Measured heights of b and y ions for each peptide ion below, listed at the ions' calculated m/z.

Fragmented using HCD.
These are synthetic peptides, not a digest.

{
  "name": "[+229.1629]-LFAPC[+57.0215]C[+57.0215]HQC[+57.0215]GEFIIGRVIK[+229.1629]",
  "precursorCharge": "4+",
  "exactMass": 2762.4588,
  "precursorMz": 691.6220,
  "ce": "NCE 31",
  "ms2": [[343.254, 13, "b1"], [376.276, 28, "y1"], [401.279, 9, "y5(2+)"], [457.821, 6, "y6(2+)"], [489.360, 10, "y2"], [490.323, 4, "b2"], [558.270, 23, "b7(2+)"], [561.360, 36, "b3"], [587.897, 19, "y8(2+)"], [596.005, 29, "y13(3+)"], [622.299, 46, "b8(2+)"], [649.348, 22, "y14(3+)"], [680.929, 46, "y10(2+)"], [702.315, 20, "b9(2+)"], [726.020, 11, "b16(3+)"], [735.043, 23, "y16(3+)"], [758.722, 9, "y17(3+)"], [760.945, 100, "y11(2+)"], [795.347, 17, "b11(2+)"], [807.745, 14, "y18(3+)"], [818.443, 18, "b5"], [824.974, 85, "y12(2+)"], [868.881, 11, "b12(2+)"], [893.503, 27, "y13(2+)"], [925.423, 11, "b13(2+)"], [973.519, 12, "y14(2+)"], [978.474, 25, "b6"], [1053.534, 7, "y15(2+)"], [1115.533, 12, "b7"]]
}

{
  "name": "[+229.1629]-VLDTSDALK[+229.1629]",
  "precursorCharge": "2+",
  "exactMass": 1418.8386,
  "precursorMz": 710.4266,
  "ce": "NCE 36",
  "ms2": [[329.239, 79, "b1"], [376.276, 69, "y1"], [442.323, 36, "b2"], [489.360, 24, "y2"], [557.350, 100, "b3"], [560.397, 90, "y3"], [658.397, 15, "b4"], [675.424, 18, "y4"], [745.429, 9, "b5"], [762.456, 22, "y5"], [860.456, 77, "b6"], [863.504, 71, "y6"], [931.493, 30, "b7"], [978.531, 35, "y7"], [1044.578, 27, "b8"], [1091.615, 57, "y8"]]
}

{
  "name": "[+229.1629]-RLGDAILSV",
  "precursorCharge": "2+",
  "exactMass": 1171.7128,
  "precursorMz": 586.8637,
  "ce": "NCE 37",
  "ms2": [[118.086, 11, "y1"], [205.118, 53, "y2"], [318.202, 4, "y3"], [336.206, 100, "b4(2+)"], [371.724, 60, "b5(2+)"], [386.271, 4, "b1"], [428.266, 79, "b6(2+)"], [484.808, 64, "b7(2+)"], [528.324, 28, "b8(2+)"], [671.404, 21, "b4"], [742.441, 22, "b5"], [855.525, 28, "b6"], [968.609, 9, "b7"], [1055.641, 2, "b8"]]
}

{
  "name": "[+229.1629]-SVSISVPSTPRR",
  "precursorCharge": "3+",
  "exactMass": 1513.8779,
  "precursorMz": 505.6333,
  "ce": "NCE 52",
  "ms2": [[175.119, 49, "y1"], [214.640, 2, "y3(2+)"], [317.202, 44, "b1"], [357.206, 6, "y6(2+)"], [416.271, 46, "b2"], [428.273, 4, "y3"], [503.303, 100, "b3"], [616.387, 15, "b4"], [703.419, 8, "b5"], [713.405, 3, "y6"]]
}

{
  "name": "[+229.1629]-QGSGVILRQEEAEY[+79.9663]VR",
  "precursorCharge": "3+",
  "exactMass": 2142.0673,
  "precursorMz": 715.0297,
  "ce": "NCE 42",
  "ms2": [[175.119, 100, "y1"], [274.187, 11, "y2"], [358.229, 23, "b1"], [415.250, 7, "b2"], [502.282, 10, "b3"], [517.217, 24, "y3"], [520.824, 14, "b8(2+)"], [559.304, 62, "b4"], [584.854, 4, "b9(2+)"], [646.260, 7, "y4"], [649.375, 16, "b10(2+)"], [658.372, 87, "b5"], [713.896, 25, "b11(2+)"], [717.297, 31, "y5"], [749.415, 17, "b12(2+)"], [771.456, 43, "b6"], [813.936, 37, "b13(2+)"], [846.339, 9, "y6"], [884.540, 8, "b7"], [893.430, 5, "y15(2+)"], [935.451, 8, "b14(2+)"], [975.382, 6, "y7"], [984.985, 6, "b15(2+)"]]
}

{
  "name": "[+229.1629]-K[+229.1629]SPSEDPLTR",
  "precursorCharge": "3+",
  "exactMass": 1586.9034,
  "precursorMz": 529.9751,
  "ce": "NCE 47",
  "ms2": [[175.119, 33, "y1"], [276.167, 6, "y2"], [294.218, 4, "b1(2+)"], [337.734, 6, "b2(2+)"], [389.251, 2, "y3"], [429.776, 7, "b4(2+)"], [486.303, 100, "y4"], [494.297, 11, "b5(2+)"], [551.811, 37, "b6(2+)"], [587.428, 3, "b1"], [600.337, 3, "b7(2+)"], [601.330, 2, "y5"], [914.458, 2, "y8"], [1001.490, 1, "y9"]]
}

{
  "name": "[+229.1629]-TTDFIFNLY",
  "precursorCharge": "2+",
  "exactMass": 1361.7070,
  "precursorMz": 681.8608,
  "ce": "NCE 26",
  "ms2": [[182.081, 3, "y1"], [295.165, 9, "y2"], [409.208, 1, "y3"], [547.292, 6, "b3"], [556.277, 1, "y4"], [694.361, 33, "b4"], [807.445, 100, "b5"], [954.513, 35, "b6"], [1068.556, 59, "b7"], [1181.640, 3, "b8"]]
}

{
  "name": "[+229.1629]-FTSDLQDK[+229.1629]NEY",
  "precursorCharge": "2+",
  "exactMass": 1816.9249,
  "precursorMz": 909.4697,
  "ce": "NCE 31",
  "ms2": [[377.239, 48, "b1"], [478.286, 18, "b2"], [565.318, 12, "b3"], [680.345, 100, "b4"], [697.390, 21, "b8(2+)"], [754.411, 36, "b9(2+)"], [782.425, 94, "y4"], [793.429, 21, "b5"], [818.933, 100, "b10(2+)"], [897.452, 24, "y5"], [921.488, 24, "b6"], [1025.510, 15, "y6"], [1036.515, 88, "b7"], [1138.594, 55, "y7"], [1253.621, 12, "y8"], [1340.653, 15, "y9"], [1441.701, 42, "y10"]]
}

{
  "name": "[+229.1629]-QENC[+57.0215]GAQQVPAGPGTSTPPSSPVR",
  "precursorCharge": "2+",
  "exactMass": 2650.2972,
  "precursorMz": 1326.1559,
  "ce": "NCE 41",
  "ms2": [[175.119, 30, "y1"], [358.229, 77, "b1"], [371.240, 25, "y3"], [458.272, 18, "y4"], [487.271, 67, "b2"], [545.304, 6, "y5"], [601.314, 44, "b3"], [642.357, 13, "y6"], [704.365, 8, "y15(2+)"], [739.410, 100, "y7"], [761.345, 36, "b4"], [818.366, 48, "b5"], [840.457, 12, "y8"], [889.404, 53, "b6"], [927.489, 11, "y9"], [1017.462, 74, "b7"], [1028.537, 4, "y10"], [1145.521, 67, "b8"], [1182.611, 13, "y12"], [1239.633, 10, "y13"], [1244.589, 16, "b9"], [1310.670, 7, "y14"], [1407.723, 70, "y15"]]
}

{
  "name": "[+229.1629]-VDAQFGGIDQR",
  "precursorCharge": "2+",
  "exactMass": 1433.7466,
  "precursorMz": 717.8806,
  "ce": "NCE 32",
  "ms2": [[175.119, 8, "y1"], [303.178, 100, "y2"], [329.239, 9, "b1"], [418.204, 1, "y3"], [444.266, 24, "b2"], [515.303, 6, "b3"], [588.310, 1, "y5"], [643.361, 14, "b4"], [645.331, 4, "y6"], [790.430, 7, "b5"], [792.400, 4, "y7"], [847.451, 4, "b6"], [904.473, 10, "b7"], [920.458, 2, "y8"], [991.496, 17, "y9"], [1017.557, 6, "b8"], [1106.522, 10, "y10"], [1132.584, 44, "b9"], [1260.642, 3, "b10"]]
}

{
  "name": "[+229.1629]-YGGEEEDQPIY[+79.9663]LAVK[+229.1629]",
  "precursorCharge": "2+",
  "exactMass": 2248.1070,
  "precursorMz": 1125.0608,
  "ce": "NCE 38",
  "ms2": [[376.276, 100, "y1"], [393.234, 29, "b1"], [450.255, 12, "b2"], [475.344, 44, "y2"], [507.276, 11, "b3"], [546.381, 42, "y3"], [636.319, 25, "b4"], [659.465, 22, "y4"], [765.362, 23, "b5"], [894.404, 18, "b6"], [902.495, 12, "y5"], [1009.431, 93, "b7"], [1015.579, 2, "y6"], [1112.632, 28, "y7"], [1137.490, 53, "b8"], [1234.542, 7, "b9"], [1347.627, 10, "b10"], [1355.717, 3, "y9"], [1590.656, 4, "b11"], [1703.740, 3, "b12"], [1873.846, 2, "b14"]]
}

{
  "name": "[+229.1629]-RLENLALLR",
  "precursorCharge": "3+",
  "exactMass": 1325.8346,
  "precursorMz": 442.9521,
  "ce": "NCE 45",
  "ms2": [[175.119, 100, "y1"], [193.639, 21, "b1(2+)"], [250.181, 1, "b2(2+)"], [288.203, 21, "y2"], [314.703, 24, "b3(2+)"], [371.724, 61, "b4(2+)"], [386.271, 5, "b1"], [401.287, 30, "y3"], [428.266, 36, "b5(2+)"], [463.785, 29, "b6(2+)"], [472.324, 46, "y4"], [499.355, 1, "b2"], [520.327, 3, "b7(2+)"], [585.408, 12, "y5"], [628.398, 6, "b3"], [699.451, 8, "y6"], [742.441, 15, "b4"], [828.494, 8, "y7"], [855.525, 8, "b5"], [926.562, 8, "b6"], [941.578, 5, "y8"]]
}

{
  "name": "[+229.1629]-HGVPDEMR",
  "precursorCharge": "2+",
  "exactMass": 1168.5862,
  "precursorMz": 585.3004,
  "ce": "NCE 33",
  "ms2": [[175.119, 40, "y1"], [306.159, 100, "y2"], [367.229, 18, "b1"], [424.251, 13, "b2"], [432.724, 9, "b6(2+)"], [435.202, 59, "y3"], [523.319, 50, "b3"], [647.282, 21, "y5"], [735.399, 44, "b5"], [746.350, 5, "y6"], [803.372, 32, "y7"], [864.441, 37, "b6"], [995.482, 12, "b7"]]
}

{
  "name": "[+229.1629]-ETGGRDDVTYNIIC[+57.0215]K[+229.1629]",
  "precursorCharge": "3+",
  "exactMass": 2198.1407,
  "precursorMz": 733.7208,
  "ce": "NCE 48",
  "ms2": [[359.213, 94, "b1"], [365.706, 14, "b5(2+)"], [376.276, 74, "y1"], [423.219, 36, "b6(2+)"], [460.260, 35, "b2"], [480.733, 100, "b7(2+)"], [517.282, 39, "b3"], [530.267, 17, "b8(2+)"], [536.306, 84, "y2"], [574.303, 40, "b4"], [580.791, 6, "b9(2+)"], [649.390, 24, "y3"], [662.323, 4, "b10(2+)"], [719.344, 15, "b11(2+)"], [730.405, 4, "b5"], [762.474, 4, "y4"], [845.431, 9, "b6"], [960.458, 14, "b7"]]
}